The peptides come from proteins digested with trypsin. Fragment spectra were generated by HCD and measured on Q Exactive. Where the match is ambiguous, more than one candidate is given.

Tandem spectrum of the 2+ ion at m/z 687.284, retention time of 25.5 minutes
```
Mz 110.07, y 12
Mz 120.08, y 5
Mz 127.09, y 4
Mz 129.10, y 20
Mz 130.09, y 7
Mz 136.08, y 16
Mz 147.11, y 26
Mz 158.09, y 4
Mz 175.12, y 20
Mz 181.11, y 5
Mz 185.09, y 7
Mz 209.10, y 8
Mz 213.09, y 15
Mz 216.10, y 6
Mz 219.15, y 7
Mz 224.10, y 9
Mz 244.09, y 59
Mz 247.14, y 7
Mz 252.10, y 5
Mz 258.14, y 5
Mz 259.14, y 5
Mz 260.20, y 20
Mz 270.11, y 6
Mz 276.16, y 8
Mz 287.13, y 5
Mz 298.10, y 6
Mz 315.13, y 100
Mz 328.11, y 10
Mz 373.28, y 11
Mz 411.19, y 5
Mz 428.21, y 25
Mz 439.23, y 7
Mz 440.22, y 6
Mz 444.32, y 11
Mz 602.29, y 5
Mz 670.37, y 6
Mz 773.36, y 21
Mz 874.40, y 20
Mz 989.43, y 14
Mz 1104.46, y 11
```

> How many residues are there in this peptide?
Peptide length = 12 residues.

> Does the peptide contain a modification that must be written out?
Negative.

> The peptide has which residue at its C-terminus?
Arginine, written R.

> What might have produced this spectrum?
1. DGPDDTGNYYTR: 0.99

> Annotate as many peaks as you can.
| m/z | ion |
|---|---|
| 136.08 | Y immonium |
| 158.09 | y1-NH3 |
| 175.12 | y1 |
| 252.10 | b3-H2O |
| 259.14 | y2-NH3 |
| 270.11 | b3 |
| 276.16 | y2 |
| 328.11 | internal PDD |
| 439.23 | y3 |
| 602.29 | y4 |
| 773.36 | y6 |
| 874.40 | y7 |
| 989.43 | y8 |
| 1104.46 | y9 |

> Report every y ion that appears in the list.
y1, y2, y3, y4, y6, y7, y8 and y9.

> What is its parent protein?
Cytochrome c1, heme protein, mitochondrial (Cyt-c1, Q9VRL0), residues 137 to 148.

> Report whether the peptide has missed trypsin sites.
No, none.

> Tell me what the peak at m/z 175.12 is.
mz=175.12; ion=y1; description=the last residue (R), charge 1+